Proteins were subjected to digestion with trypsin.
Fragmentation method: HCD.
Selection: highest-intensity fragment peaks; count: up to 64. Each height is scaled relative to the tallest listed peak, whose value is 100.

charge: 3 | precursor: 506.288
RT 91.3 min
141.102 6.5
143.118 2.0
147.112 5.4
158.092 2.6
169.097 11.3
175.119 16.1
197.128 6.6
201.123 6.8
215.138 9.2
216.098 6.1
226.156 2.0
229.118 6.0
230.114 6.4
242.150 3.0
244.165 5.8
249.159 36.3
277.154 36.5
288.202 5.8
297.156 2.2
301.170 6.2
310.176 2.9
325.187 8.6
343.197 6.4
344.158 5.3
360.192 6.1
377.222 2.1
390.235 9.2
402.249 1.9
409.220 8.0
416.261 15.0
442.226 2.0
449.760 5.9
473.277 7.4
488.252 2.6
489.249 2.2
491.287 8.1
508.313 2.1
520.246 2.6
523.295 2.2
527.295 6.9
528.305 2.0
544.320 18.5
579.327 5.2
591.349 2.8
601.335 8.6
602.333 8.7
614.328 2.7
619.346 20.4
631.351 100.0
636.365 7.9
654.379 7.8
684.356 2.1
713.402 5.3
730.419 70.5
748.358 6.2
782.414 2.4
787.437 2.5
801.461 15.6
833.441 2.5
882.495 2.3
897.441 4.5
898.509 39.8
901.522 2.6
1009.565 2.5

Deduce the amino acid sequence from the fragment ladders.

At charge 3+, a precursor m/z of 506.288 gives a neutral mass of 1515.842 Da.

Beginning at water plus a proton (19.018), read the y ions from the C-terminus:
y1 175.119: +156.101 = R
y2 288.202: +113.083 = L/I
y3 416.261: +128.059 = Q
y4 544.320: +128.059 = Q
y5 631.351: +87.031 = S
y6 730.419: +99.068 = V
y7 801.461: +71.042 = A
y8 898.509: +97.048 = P
MH+ - last y ion: 618.34 = a stretch that the mass alone does not identify

b series, read from the N-terminus, beginning at a proton (1.007):
b2 277.154: +276.147 = tentatively L/I + Y, order unknown
b3 390.235: +113.081 = L/I
b4 491.287: +101.052 = T
b5 619.346: +128.059 = Q
b7 787.437: +168.091 = tentatively A + P, order unknown

That gives <gap 276.147>LTQPAVSQQLR; these steps do not settle the rest. L is written for L/I.

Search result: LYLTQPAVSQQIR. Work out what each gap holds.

276.147: LY, 276.147 by calculation
The whole peptide comes to 1515.841 Da, against 1515.842 measured.

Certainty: 0.99
Marked peaks:
m/z 175.119: y1
m/z 288.202: y2
m/z 416.261: y3
m/z 544.320: y4
m/z 631.351: y5
m/z 730.419: y6
m/z 801.461: y7
m/z 898.509: y8
m/z 449.760: y8(2+)
m/z 277.154: b2
m/z 390.235: b3
m/z 491.287: b4
m/z 619.346: b5
m/z 787.437: b7
m/z 158.092: y1-NH3
m/z 527.295: y4-NH3
m/z 614.328: y5-NH3
m/z 713.402: y6-NH3
m/z 473.277: b4-H2O
m/z 601.335: b5-H2O
m/z 249.159: a2
m/z 591.349: a5
m/z 141.102: internal PA-CO
m/z 169.097: internal PA
m/z 197.128: internal LT-H2O
m/z 215.138: internal LT
m/z 216.098: internal SQ
m/z 230.114: internal TQ
m/z 242.150: internal QI
m/z 297.156: internal QPA
m/z 325.187: internal LTQ-H2O
m/z 343.197: internal LTQ
m/z 344.158: internal SQQ